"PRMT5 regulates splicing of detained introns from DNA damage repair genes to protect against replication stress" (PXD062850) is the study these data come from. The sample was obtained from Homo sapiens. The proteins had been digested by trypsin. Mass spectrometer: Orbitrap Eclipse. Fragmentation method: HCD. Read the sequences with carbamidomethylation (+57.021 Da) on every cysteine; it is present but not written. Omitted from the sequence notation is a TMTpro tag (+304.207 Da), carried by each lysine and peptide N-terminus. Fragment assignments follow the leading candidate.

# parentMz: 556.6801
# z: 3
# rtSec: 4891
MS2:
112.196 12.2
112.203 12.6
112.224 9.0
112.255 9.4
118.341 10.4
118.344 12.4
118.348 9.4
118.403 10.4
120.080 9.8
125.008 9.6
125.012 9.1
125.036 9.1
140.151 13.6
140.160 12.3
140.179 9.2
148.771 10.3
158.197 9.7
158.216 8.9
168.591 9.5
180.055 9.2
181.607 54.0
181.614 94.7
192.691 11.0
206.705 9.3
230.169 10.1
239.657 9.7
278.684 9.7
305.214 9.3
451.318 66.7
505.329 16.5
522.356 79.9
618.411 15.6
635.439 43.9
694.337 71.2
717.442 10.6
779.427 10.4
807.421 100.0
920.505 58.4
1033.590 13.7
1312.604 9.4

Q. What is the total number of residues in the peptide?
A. 9 amino acid residues.

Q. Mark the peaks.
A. 451.318 y1 +K | 522.356 y2 +A | 635.439 y3 +L | 694.337 b3 +MEE | 807.421 b4 +L | 920.505 b5 +L | 1033.590 b6 +L | 505.329 y2-NH3 | 618.411 y3-NH3 | 779.427 a4 | 305.214 whole tag

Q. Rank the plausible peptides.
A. MEELLLLAK
Confidence: secure, 99%

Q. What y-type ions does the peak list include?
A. y1, y2 and y3.

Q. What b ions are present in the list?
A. b3, b4, b5 and b6.

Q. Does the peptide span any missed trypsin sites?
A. Missed sites: 0.